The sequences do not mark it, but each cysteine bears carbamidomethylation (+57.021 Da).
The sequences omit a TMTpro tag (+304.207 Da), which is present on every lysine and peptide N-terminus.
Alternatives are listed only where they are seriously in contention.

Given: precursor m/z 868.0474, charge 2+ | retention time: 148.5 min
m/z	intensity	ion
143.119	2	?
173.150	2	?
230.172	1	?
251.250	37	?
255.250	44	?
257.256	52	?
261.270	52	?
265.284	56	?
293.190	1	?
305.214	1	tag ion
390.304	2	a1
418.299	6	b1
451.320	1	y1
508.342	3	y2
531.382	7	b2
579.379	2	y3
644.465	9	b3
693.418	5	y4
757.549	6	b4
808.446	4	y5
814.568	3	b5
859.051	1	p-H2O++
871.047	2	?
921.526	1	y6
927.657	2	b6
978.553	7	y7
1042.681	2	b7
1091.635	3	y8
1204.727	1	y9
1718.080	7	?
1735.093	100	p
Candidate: ILLLGLDNAGK (weak); else ILILGLDNAGK (weak)
The sequence fits with Ile and with Leu.

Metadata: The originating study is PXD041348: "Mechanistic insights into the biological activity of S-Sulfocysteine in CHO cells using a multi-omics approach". The sample is from Cricetulus griseus. Recorded for this sample: run type: fraction series; strain: CHO-K1 GS; material: cells; extract: tryptic peptides, high pH reversed-phase fraction; fraction: fraction 4. The peptides come from proteins digested with trypsin. The peptides were measured on timsTOF Pro.